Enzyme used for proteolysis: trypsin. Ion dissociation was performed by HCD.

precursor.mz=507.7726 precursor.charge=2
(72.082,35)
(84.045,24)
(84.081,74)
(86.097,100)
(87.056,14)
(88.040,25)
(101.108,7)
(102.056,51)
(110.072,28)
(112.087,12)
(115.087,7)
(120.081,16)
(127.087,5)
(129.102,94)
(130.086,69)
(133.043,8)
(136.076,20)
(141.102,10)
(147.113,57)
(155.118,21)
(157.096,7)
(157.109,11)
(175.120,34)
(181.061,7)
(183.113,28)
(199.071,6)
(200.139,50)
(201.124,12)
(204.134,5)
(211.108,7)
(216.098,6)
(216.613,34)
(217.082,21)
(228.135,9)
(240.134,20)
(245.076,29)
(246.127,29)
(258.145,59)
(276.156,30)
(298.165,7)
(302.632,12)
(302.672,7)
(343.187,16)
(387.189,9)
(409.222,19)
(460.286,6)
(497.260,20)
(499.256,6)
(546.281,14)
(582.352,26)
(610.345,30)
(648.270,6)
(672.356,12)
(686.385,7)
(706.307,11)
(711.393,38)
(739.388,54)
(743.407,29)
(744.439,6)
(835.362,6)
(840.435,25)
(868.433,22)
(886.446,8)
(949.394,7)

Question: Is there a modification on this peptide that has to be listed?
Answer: No, none to report.

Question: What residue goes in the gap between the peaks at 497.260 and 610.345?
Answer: Gap of 113.085 observed, consistent with residue mass 113.084 for leucine or isoleucine (L/I).

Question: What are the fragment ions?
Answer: immonium E-18 = 84.05 | immonium K-17 = 84.08 | immonium L/I = 86.10 | immonium K = 101.11 | immonium E = 102.06 | immonium R-17 = 112.09 | y1-18 = 129.10 | y1-17 = 130.09 | y1 = 147.11 | y2-18 = 258.15 | y2 = 276.16 | b2 = 343.19 | y3-18 = 387.19 | b4 = 497.26 | prec-17^2+ = 499.26 | a5 = 582.35 | b5 = 610.35 | y6 = 672.36 | a6 = 711.39 | b6 = 739.39 | a7 = 840.44 | b7 = 868.43

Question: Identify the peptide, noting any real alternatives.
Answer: RWPGLEEK, 99%
Likely co-fragmented peptide: NLDEVNEC[Carbamidomethyl]HSFR, 3+, precursor 507.23. Ions: y1 = 175.12 | b2 = 228.14 | y3 = 409.22 | y4 = 546.28 | y5 = 706.31 | y7 = 949.39